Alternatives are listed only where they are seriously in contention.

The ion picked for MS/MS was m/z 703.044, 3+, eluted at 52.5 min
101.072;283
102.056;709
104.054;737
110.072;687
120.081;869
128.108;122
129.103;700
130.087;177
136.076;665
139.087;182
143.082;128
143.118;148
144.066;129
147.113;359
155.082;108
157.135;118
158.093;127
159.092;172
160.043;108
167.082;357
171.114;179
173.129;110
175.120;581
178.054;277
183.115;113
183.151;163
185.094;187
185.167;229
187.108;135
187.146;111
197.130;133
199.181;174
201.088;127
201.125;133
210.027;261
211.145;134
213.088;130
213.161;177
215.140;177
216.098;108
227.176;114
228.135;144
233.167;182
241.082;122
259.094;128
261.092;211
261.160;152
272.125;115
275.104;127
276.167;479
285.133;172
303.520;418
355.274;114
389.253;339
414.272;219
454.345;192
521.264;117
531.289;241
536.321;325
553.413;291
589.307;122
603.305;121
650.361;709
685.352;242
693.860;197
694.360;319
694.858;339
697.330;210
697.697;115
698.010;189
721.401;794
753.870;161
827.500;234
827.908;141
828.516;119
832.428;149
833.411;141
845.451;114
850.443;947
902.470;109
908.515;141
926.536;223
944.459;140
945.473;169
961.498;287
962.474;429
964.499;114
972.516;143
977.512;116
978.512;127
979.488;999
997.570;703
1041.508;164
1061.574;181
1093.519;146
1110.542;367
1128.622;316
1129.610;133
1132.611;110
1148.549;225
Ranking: {"KIIVVGGGDSAMEEANFLTR": "90%"}
Mods: none
Formula: C91H151N25O30S
Monoisotopic mass: 2106.0779 Da
Intensity explained: 54%
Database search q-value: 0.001
Marked peaks: 102.056 = immonium E; 104.054 = immonium M; 120.081 = immonium F; 158.093 = y1-NH3; 175.120 = y1; 185.167 = int(IV-CO); 187.146 = int(LT-CO); 197.130 = int(LT-H2O); 199.181 = int(II-CO); 201.088 = int(EA); 213.161 = int(IV); 215.140 = int(LT); 227.176 = int(II); 233.167 = int(FL-CO); 241.082 = int(EE-H2O); 259.094 = int(EE); 261.092 = int(ME); 261.160 = int(FL); 276.167 = y2; 355.274 = b3; 389.253 = y3; 454.345 = b4; 536.321 = y4; 553.413 = b5; 650.361 = y5; 693.860 = b14(2+); 694.360 = b14(2+) M+1; 694.858 = b14(2+) M+2; 721.401 = y6; 832.428 = y7-H2O; 833.411 = y7-NH3; 850.443 = y7; 908.515 = b10-H2O; 926.536 = b10; 962.474 = y8-NH3; 979.488 = y8; 997.570 = b11; 1093.519 = y9-NH3; 1110.542 = y9; 1128.622 = b12

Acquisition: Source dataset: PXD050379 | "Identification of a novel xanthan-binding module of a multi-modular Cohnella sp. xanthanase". Sample organism: Cohnella sp. The sample: strain: 56 VKM B-36720; genome: JAZDQE000000000; material: culture supernatant (secretome); extract: in-gel tryptic digest. Cleaved with trypsin. Fragmentation was carried out by HCD, with Q Exactive HF as the instrument.